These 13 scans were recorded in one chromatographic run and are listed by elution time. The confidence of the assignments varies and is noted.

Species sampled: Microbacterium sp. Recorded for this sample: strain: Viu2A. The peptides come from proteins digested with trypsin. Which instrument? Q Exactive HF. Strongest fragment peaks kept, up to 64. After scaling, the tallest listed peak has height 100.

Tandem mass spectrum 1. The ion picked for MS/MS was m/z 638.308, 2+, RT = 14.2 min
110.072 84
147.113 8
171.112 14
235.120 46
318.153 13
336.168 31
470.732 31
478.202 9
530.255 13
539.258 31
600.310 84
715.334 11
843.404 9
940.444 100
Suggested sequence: TPHPQDPAEGAR
P(correct): 90%
Formula: C53H82N18O19
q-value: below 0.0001
Assignments: 110.072 = immonium H, 171.112 = a2+, 235.120 = internal-PH, 318.153 = b3-H2O+, 336.168 = b3+, 470.732 = y9++, 478.202 = internal-HPQD, 530.255 = y10-H2O++, 539.258 = y10++, 600.310 = y6+, 715.334 = y7+, 843.404 = y8+, 940.444 = y9+

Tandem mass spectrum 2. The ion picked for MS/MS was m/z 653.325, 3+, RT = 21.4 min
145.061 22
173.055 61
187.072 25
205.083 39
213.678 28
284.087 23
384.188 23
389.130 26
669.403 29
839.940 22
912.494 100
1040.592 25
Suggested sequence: KRAEALAGDKPTNAGSEGDA
P(correct): 60%
Lower-ranked matches: another sequence or form [40%]
Assignments: 145.061 = internal-GS, 173.055 = internal-GD, 187.072 = y2-H2O+, 205.083 = y2+, 384.188 = internal-PTNA, 389.130 = internal-SEGD, 669.403 = b6+, 839.940 = b17-H2O++, 912.494 = b9+, 1040.592 = b10+

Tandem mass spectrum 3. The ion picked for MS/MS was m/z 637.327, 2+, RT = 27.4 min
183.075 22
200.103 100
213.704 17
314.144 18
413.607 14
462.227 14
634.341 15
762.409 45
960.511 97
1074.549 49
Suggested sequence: AQNPTGASLTASR
P(correct): 90%
Formula: C51H88N18O20
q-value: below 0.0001
Assignments: 183.075 = b2-NH3+, 200.103 = b2+, 314.144 = b3+, 634.341 = y6+, 762.409 = y8+, 960.511 = y10+, 1074.549 = y11+

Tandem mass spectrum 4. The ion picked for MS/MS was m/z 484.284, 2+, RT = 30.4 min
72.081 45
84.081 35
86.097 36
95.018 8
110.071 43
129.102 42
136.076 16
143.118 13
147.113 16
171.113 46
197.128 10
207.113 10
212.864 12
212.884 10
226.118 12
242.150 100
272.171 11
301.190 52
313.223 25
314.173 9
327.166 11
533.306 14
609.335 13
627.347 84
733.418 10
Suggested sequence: LGAVPGATPGK
P(correct): 99%
Formula: C43H74N12O13
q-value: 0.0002
Assignments: 72.081 = immonium V, 84.081 = immonium K-NH3, 86.097 = immonium L/I, 129.102 = y1-H2O+, 143.118 = a2+, 147.113 = y1+, 171.113 = b2+, 197.128 = internal-VP, 226.118 = internal-PGA, 242.150 = b3+, 301.190 = y3+, 314.173 = y7++, 327.166 = internal-PGAT, 609.335 = y7-H2O+, 627.347 = y7+

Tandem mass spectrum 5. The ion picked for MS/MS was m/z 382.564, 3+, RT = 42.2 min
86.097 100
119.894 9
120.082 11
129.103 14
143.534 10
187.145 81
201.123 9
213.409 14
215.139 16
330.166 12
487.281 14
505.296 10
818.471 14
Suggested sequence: ITIDVVETKK
P(correct): 90%
Formula: C51H92N12O17
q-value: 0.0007
Assignments: 86.097 = immonium L/I, 129.103 = y1-H2O+, 187.145 = a2+, 215.139 = b2+, 330.166 = internal-TID, 487.281 = y4-H2O+, 505.296 = y4+, 818.471 = y7+

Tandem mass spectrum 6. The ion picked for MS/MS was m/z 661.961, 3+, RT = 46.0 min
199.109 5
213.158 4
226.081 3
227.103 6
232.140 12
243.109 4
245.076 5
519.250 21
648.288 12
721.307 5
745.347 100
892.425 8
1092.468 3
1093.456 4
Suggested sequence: TDKNFDENQFPESAEGR
P(correct): 90%
Formula: C83H122N24O33
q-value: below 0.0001
Assignments: 199.109 = internal-PE-CO, 227.103 = internal-PE, 232.140 = y2+, 243.109 = internal-NQ, 245.076 = internal-DE, 519.250 = y5+, 648.288 = y6+, 721.307 = b6+, 745.347 = y7+, 892.425 = y8+, 1092.468 = b9+

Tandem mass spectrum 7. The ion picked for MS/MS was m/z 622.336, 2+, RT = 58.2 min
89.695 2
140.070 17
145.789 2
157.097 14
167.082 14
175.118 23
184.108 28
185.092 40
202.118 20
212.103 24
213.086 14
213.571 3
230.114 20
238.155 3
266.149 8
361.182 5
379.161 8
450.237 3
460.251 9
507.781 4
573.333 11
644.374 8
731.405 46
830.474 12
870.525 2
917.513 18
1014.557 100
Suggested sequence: QTPSVSAIVADR
P(correct): 99%
Formula: C52H90N16O19
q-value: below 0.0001
Assignments: 157.097 = internal-PS-CO, 167.082 = internal-PS-H2O, 175.118 = y1+, 185.092 = internal-PS, 202.118 = a2+, 212.103 = b2-H2O+, 213.086 = b2-NH3+, 230.114 = b2+, 361.182 = y3+, 460.251 = y4+, 507.781 = y10++, 573.333 = y5+, 644.374 = y6+, 731.405 = y7+, 830.474 = y8+, 917.513 = y9+, 1014.557 = y10+

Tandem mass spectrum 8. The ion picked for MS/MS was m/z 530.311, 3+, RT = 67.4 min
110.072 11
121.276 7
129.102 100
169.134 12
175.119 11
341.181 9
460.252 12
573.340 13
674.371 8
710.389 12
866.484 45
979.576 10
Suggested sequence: LKDGPVIGVHLLGDR
P(correct): 99%
Formula: C71H121N21O20
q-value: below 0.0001
Assignments: 110.072 = immonium H, 175.119 = y1+, 460.252 = y4+, 573.340 = y5+, 674.371 = y13++, 710.389 = y6+, 866.484 = y8+, 979.576 = y9+

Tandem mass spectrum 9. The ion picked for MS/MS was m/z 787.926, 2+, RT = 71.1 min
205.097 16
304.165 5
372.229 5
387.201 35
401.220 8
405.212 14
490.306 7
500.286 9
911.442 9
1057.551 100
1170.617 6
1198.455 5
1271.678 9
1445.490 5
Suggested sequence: FGVTIPDDEVKNLK
P(correct): 90%
Formula: C71H115N17O23
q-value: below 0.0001
Assignments: 205.097 = b2+, 304.165 = b3+, 387.201 = b4-H2O+, 405.212 = b4+, 500.286 = b5-H2O+, 1057.551 = y9+, 1271.678 = y11+

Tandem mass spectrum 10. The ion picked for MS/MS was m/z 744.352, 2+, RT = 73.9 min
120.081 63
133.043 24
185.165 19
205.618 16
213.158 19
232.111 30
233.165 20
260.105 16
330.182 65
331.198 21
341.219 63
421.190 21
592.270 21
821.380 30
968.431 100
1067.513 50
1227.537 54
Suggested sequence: FLC(cam)VFTQSGDSAR
P(correct): 90%
Formula: C64H98N18O21S
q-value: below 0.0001
Assignments: 120.081 = immonium F, 133.043 = immonium C(cam), 232.111 = internal-C(cam)V-CO, 233.165 = a2+, 260.105 = internal-C(cam)V, 421.190 = b3+, 592.270 = y6+, 821.380 = y8+, 968.431 = y9+, 1067.513 = y10+, 1227.537 = y11+

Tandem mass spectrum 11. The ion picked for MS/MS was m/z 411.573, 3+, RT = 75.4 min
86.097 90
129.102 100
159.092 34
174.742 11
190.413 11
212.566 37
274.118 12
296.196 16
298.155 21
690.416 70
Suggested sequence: KKAELIDM(ox)LR
P(correct): 60%
Lower-ranked matches: another sequence or form [40%]
Assignments: 86.097 = immonium L/I, 129.102 = b2++

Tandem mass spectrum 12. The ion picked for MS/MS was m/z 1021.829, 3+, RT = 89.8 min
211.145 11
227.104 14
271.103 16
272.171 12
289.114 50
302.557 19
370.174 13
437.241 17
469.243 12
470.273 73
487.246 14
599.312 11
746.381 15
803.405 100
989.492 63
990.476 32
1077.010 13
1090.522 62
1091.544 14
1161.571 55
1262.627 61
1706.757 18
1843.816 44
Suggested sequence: VVSNSPTPEPIVHDDDVTATWGFEPTPR
P(correct): 90%
Formula: C136H203N35O46
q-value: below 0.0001
Assignments: 211.145 = internal-PI, 227.104 = internal-PE, 271.103 = internal-SNS-H2O, 272.171 = y2+, 289.114 = internal-SNS, 437.241 = internal-PEPI, 469.243 = b5-H2O+, 470.273 = y4+, 487.246 = b5+, 599.312 = y5+, 746.381 = y6+, 803.405 = y7+, 989.492 = y8+, 990.476 = b10-H2O+, 1077.010 = y19++, 1090.522 = y9+, 1161.571 = y10+, 1262.627 = y11+, 1706.757 = y15+, 1843.816 = y16+

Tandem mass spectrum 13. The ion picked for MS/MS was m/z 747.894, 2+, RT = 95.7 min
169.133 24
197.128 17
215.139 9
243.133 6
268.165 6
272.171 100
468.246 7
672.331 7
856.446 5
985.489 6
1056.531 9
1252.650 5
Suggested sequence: IEPVAEALGDLDPR
P(correct): 90%
Formula: C65H107N17O23
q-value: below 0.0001
Assignments: 169.133 = internal-PV-CO, 197.128 = internal-PV, 215.139 = a2+, 243.133 = b2+, 268.165 = internal-PVA, 272.171 = y2+, 468.246 = internal-PVAEA, 672.331 = y6+, 856.446 = y8+, 985.489 = y9+, 1056.531 = y10+, 1252.650 = y12+